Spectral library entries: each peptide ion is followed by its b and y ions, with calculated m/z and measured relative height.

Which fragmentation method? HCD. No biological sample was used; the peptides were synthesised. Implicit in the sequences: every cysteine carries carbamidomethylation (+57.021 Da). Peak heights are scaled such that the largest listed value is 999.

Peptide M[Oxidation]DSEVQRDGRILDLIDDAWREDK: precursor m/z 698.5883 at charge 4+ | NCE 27
147.113; 238 = y1
262.140; 194 = y2
263.070; 100 = b2
402.704; 403 = y6(2+)
460.217; 294 = y7(2+)
517.731; 89 = y8(2+)
547.283; 72 = y4
605.651; 999 = y15(3+)
630.815; 91 = y10(2+)
663.318; 99 = b17(3+)
733.363; 88 = y5
766.362; 204 = b13(2+)
822.904; 293 = b14(2+)
844.071; 371 = b21(3+)
882.414; 309 = b22(3+)
936.960; 246 = b16(2+)
977.399; 289 = b8
994.473; 337 = b17(2+)
1034.454; 171 = y8

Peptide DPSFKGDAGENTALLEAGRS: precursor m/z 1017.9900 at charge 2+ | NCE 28
213.087; 12 = b2
300.119; 44 = b3
319.172; 27 = y3
390.210; 67 = y4
447.187; 22 = b4
519.252; 57 = y5
575.282; 19 = b5
632.336; 65 = y6
745.420; 27 = y7
747.331; 28 = b7
794.900; 115 = y16(2+)
816.457; 24 = y8
818.368; 23 = b8
868.434; 82 = y17(2+)
875.389; 9 = b9
911.950; 88 = y18(2+)
917.505; 23 = y9
960.477; 999 = y19(2+)
965.469; 17 = b19(2+)
1004.432; 12 = b10
1031.548; 30 = y10
1160.591; 13 = y11
1217.612; 57 = y12
1288.649; 54 = y13
1403.644; 24 = b14
1403.676; 24 = y14
1460.698; 68 = y15

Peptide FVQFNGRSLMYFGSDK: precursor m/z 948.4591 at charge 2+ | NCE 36
147.113; 796 = y1
247.144; 256 = b2
262.140; 639 = y2
349.172; 455 = y3
375.203; 418 = b3
406.193; 999 = y4
553.262; 747 = y5
716.325; 185 = y6
1049.553; 210 = b9
1180.593; 517 = b10
1343.656; 228 = b11
1521.715; 195 = y13

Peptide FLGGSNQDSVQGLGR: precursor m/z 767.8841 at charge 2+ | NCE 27
175.119; 573 = y1
232.140; 639 = y2
261.160; 557 = b2
402.246; 790 = y4
530.305; 646 = y5
637.808; 433 = y13(2+)
694.350; 434 = y14(2+)
716.405; 467 = y7
831.432; 578 = y8
959.490; 414 = y9
1005.464; 429 = b10
1073.533; 438 = y10
1160.565; 331 = y11
1274.608; 999 = y13

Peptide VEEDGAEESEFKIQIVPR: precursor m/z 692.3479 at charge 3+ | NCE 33
175.119; 247 = y1
186.124; 34 = y3(2+)
229.118; 999 = b2
272.172; 673 = y2
358.161; 69 = b3
363.237; 26 = y6(2+)
371.240; 443 = y3
427.285; 73 = y7(2+)
484.324; 330 = y4
500.819; 135 = y8(2+)
608.856; 307 = y10(2+)
612.383; 844 = y5
673.377; 318 = y11(2+)
725.467; 861 = y6
737.899; 361 = y12(2+)
773.417; 196 = y13(2+)
801.928; 614 = y14(2+)
853.562; 457 = y7
859.441; 421 = y15(2+)
923.963; 565 = y16(2+)
988.484; 209 = y17(2+)
1000.630; 465 = y8
1129.673; 212 = y9
1216.705; 478 = y10
1345.747; 273 = y11
1474.790; 153 = y12

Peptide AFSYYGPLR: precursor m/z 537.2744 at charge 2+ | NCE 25
175.119; 39 = y1
219.113; 500 = b2
288.203; 5 = y2
303.174; 23 = y5(2+)
306.145; 202 = b3
384.706; 27 = y6(2+)
385.256; 98 = y3
428.222; 48 = y7(2+)
442.277; 574 = y4
469.208; 26 = b4
501.756; 56 = y8(2+)
605.341; 671 = y5
632.271; 18 = b5
689.293; 5 = b6
768.404; 274 = y6
855.436; 999 = y7
899.430; 2 = b8
1002.504; 13 = y8

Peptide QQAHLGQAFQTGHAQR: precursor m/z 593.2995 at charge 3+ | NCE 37
175.119; 233 = y1
256.140; 171 = y4(2+)
257.124; 160 = b2
284.651; 69 = y5(2+)
303.178; 116 = y2
318.167; 23 = b6(2+)
328.162; 54 = b3
335.175; 62 = y6(2+)
374.215; 344 = y3
382.196; 27 = b7(2+)
417.714; 51 = b8(2+)
465.220; 56 = b4
472.738; 53 = y8(2+)
508.257; 71 = y9(2+)
511.274; 248 = y4
568.295; 569 = y5
578.305; 99 = b5
600.797; 65 = y11(2+)
635.326; 196 = b6
657.339; 33 = y12(2+)
669.343; 999 = y6
725.869; 50 = y13(2+)
761.387; 57 = y14(2+)
763.385; 121 = b7
797.401; 642 = y7
834.422; 113 = b8
944.470; 263 = y8
981.490; 70 = b9
1015.507; 183 = y9
1143.565; 23 = y10
1200.587; 169 = y11
1313.671; 77 = y12

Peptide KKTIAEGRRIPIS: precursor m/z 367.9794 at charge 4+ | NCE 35
106.050; 199 = y1
129.102; 195 = b2(2+)
257.197; 33 = b2
316.187; 39 = y3
347.549; 17 = b9(3+)
358.245; 34 = b3
371.224; 17 = y10(3+)
399.751; 290 = y7(2+)
417.595; 17 = b11(3+)
429.271; 22 = y4
464.272; 338 = y8(2+)
499.791; 999 = y9(2+)
556.333; 121 = y10(2+)
585.372; 16 = y5
606.857; 54 = y11(2+)

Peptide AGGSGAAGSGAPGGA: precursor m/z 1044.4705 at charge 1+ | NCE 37
129.066; 29 = b2
147.076; 20 = y2
186.087; 31 = b3
204.098; 65 = y3
273.119; 144 = b4
301.151; 999 = y4
330.141; 131 = b5
372.188; 61 = y5
401.178; 161 = b6
472.215; 59 = b7
516.241; 5 = y7
529.237; 30 = b8
573.263; 7 = y8
616.269; 13 = b9
673.290; 24 = b10
744.327; 13 = b11

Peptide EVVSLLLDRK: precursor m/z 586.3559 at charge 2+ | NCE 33
147.113; 96 = y1
229.118; 659 = b2
303.214; 256 = y2
322.708; 41 = y5(2+)
328.187; 99 = b3
379.250; 80 = y6(2+)
415.219; 73 = b4
418.241; 553 = y3
422.766; 158 = y7(2+)
472.300; 191 = y8(2+)
521.835; 21 = y9(2+)
528.303; 33 = b5
531.325; 568 = y4
641.387; 24 = b6
644.409; 659 = y5
757.493; 341 = y6
844.525; 999 = y7
943.594; 646 = y8
1025.599; 17 = b9

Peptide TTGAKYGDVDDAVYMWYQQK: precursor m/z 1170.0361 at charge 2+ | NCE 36
147.113; 189 = y1
203.103; 251 = b2
260.124; 532 = b3
275.171; 508 = y2
331.161; 366 = b4
403.230; 393 = y3
459.256; 222 = b5
562.249; 98 = b11(2+)
566.293; 999 = y4
597.767; 206 = b12(2+)
622.320; 552 = b6
647.302; 89 = b13(2+)
679.341; 104 = b7
752.373; 773 = y5
794.353; 243 = b15(2+)
794.368; 243 = b8
883.413; 383 = y6
893.436; 132 = b9
1046.476; 539 = y7
1123.490; 165 = b11
1194.527; 347 = b12
1216.582; 147 = y9
1293.596; 226 = b13
1331.609; 102 = y10
1717.753; 122 = y14

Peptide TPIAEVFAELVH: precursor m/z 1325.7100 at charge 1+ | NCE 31
156.077; 374 = y1
255.145; 218 = y2
312.192; 178 = b3
368.229; 159 = y3
383.229; 340 = b4
497.272; 201 = y4
512.271; 755 = b5
568.309; 222 = y5
611.340; 939 = b6
715.377; 291 = y6
758.408; 414 = b7
814.446; 140 = y7
829.445; 458 = b8
943.488; 55 = y8
958.488; 999 = b9
1014.525; 66 = y9
1071.572; 438 = b10
1170.641; 152 = b11

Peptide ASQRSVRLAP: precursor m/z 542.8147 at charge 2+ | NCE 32
116.071; 999 = y1
159.076; 105 = b2
187.108; 307 = y2
393.222; 788 = b7(2+)
399.751; 65 = y7(2+)
443.236; 168 = b4
449.764; 324 = b8(2+)
456.293; 100 = y4
463.780; 163 = y8(2+)
485.283; 884 = b9(2+)
507.296; 65 = y9(2+)
629.337; 91 = b6
642.393; 455 = y6

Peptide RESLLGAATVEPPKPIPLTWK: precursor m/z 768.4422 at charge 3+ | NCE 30
147.113; 282 = y1
333.192; 236 = y2
364.208; 89 = b7(2+)
399.727; 102 = b8(2+)
450.251; 161 = b9(2+)
564.306; 79 = b11(2+)
588.861; 999 = y10(2+)
599.351; 50 = b5
644.377; 322 = y5
727.410; 194 = b7
798.447; 247 = b8
830.475; 150 = b16(2+)
854.513; 319 = y7
899.495; 198 = b9
998.563; 199 = b10
1079.661; 145 = y9
1127.605; 889 = b11
1176.714; 423 = y10